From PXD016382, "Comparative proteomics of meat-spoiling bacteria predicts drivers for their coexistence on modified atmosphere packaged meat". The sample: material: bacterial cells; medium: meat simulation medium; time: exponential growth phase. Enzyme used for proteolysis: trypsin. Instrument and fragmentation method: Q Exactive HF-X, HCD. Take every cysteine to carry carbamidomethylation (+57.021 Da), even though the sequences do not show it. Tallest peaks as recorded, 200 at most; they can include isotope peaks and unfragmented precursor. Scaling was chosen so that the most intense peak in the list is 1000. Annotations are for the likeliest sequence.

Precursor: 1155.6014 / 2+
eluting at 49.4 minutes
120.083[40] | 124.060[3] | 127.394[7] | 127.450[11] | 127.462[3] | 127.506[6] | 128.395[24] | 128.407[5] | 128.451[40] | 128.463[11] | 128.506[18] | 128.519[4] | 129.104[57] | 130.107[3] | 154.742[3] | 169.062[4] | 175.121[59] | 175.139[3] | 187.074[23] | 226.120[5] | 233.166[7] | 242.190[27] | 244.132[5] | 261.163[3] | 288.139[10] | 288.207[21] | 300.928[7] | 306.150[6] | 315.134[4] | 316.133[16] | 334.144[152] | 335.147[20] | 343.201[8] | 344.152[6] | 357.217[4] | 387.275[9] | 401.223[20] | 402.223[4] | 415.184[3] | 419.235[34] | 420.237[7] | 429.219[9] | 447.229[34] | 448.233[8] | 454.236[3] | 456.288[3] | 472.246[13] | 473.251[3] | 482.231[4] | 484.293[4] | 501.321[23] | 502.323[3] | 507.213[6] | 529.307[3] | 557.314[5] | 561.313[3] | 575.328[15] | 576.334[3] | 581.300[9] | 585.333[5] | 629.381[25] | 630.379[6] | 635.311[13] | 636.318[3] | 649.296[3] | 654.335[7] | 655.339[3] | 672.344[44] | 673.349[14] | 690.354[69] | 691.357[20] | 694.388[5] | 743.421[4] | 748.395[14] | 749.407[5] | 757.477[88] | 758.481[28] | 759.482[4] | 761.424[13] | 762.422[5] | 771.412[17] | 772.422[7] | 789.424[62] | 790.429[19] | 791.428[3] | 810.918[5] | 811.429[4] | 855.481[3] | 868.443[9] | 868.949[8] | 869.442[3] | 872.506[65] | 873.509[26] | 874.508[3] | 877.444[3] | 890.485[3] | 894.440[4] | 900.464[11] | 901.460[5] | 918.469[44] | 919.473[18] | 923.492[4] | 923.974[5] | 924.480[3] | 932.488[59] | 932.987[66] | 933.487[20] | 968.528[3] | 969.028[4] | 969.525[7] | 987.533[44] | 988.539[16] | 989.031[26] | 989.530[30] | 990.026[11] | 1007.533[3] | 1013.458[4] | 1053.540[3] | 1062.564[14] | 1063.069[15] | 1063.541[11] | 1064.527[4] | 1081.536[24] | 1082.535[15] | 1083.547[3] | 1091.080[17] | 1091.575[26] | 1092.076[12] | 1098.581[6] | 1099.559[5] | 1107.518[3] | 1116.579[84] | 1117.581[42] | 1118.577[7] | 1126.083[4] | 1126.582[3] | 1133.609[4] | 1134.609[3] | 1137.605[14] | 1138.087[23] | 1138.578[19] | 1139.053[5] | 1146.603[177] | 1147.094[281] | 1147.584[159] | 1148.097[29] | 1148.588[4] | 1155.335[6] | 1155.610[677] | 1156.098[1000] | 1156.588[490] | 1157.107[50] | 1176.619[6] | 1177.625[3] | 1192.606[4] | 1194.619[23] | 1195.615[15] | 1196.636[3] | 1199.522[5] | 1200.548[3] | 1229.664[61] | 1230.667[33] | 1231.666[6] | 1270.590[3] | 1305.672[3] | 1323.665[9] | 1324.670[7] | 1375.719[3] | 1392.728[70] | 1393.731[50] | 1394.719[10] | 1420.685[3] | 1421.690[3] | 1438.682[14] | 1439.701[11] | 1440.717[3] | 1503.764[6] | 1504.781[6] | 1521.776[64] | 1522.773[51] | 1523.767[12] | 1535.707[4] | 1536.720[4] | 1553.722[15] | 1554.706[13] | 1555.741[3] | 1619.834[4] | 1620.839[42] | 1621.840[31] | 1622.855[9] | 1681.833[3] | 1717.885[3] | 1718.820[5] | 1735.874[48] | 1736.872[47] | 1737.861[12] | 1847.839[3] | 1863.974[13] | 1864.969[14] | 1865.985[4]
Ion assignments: y1 +R (175.121) | y2 +I (288.207) | y3 +V (387.275) | y4 +N (501.321) | y5 +Q (629.381) | y6 +K (757.477) | y7 +D (872.506) | y8 +D (987.533) | y9 +E (1116.579) | y10 +I (1229.664) | y11 +Y (1392.728) | y12 +E (1521.776) | y13 +V (1620.839) | y13(2+) (810.918) | y14 +D (1735.874) | y14(2+) (868.443) | y15 +K (1863.974) | y15(2+) (932.488) | y16(2+) +I (989.031) | y17(2+) +F (1062.564) | y18(2+) +G (1091.080) | b2 +EG (187.074) | b3 +F (334.144) | b4 +I (447.229) | b5 +K (575.328) | b6 +D (690.354) | b7 +V (789.424) | b8 +E (918.469) | b9 +Y (1081.536) | b10 +I (1194.619) | b11 +E (1323.665) | b12 +D (1438.682) | b13 +D (1553.722) | y4-17 (484.293) | y7-17 (855.481) | y8-18 (969.525) | y9-17 (1099.559) | y12-18 (1503.764) | y15-17(2+) (923.974) | b2-18 (169.062) | b3-18 (316.133) | b4-18 (429.219) | b5-18 (557.314) | b6-18 (672.344) | b7-18 (771.412) | b8-18 (900.464) | b10-18 (1176.619) | b12-18 (1420.685) | b13-18 (1535.707) | a3 (306.150) | a4 (419.235) | a7 (761.424) | a9 (1053.540) | parent-18(2+) (1146.603) | parent-17(2+) (1147.094) | int. FI-28 (233.166) | int. IK (242.190) | int. KD (244.132) | int. FI (261.163) | int. KDV (343.201) | int. DVE (344.152) | int. IKD (357.217) | int. IKDV (456.288) | int. KDVE (472.246) | int. DVEY (507.213) | imm. F (120.083) | b3 iso1 (335.147) | a4 iso1 (420.237) | b4 iso1 (448.233) | int. KDVE iso1 (473.251) | y4 iso1 (502.323) | b5 iso1 (576.334) | y5 iso1 (630.379) | b6-18 iso1 (673.349) | b6 iso1 (691.357) | y6 iso1 (758.481) | y6 iso2 (759.482) | a7 iso1 (762.422) | b7-18 iso1 (772.422) | b7 iso1 (790.429) | b7 iso2 (791.428) | y14(2+) iso1 (868.949) | y7 iso1 (873.509) | y7 iso2 (874.508) | b8-18 iso1 (901.460) | b8 iso1 (919.473) | y15-17(2+) iso1 (924.480) | y15(2+) iso1 (932.987) | y15(2+) iso2 (933.487) | y8 iso1 (988.539) | y16(2+) iso1 (989.530) | y16(2+) iso2 (990.026) | y17(2+) iso1 (1063.069) | b9 iso1 (1082.535) | b9 iso2 (1083.547) | y18(2+) iso1 (1091.575) | y18(2+) iso2 (1092.076) | y9 iso1 (1117.581) | y9 iso2 (1118.577) | b10-18 iso1 (1177.625) | b10 iso1 (1195.615) | y10 iso1 (1230.667) | y10 iso2 (1231.666) | b11 iso1 (1324.670) | y11 iso1 (1393.731) | b12-18 iso1 (1421.690) | y12 iso1 (1522.773) | y12 iso2 (1523.767) | b13-18 iso1 (1536.720) | y13 iso1 (1621.840) | y13 iso2 (1622.855) | y14 iso1 (1736.872) | y14 iso2 (1737.861) | y15 iso1 (1864.969) | y15 iso2 (1865.985)
Peptide: EGFIKDVEYIEDDKQNVIR
Match probability: 99%
Chemical formula: C102H160N26O35 | Calculated mass: 2309.1539 Da | Precursor mass error: +14.8 ppm | Organism: Carnobacterium maltaromaticum | Precursor neutral mass: 2309.188 Da | Residues the ladder does not order: none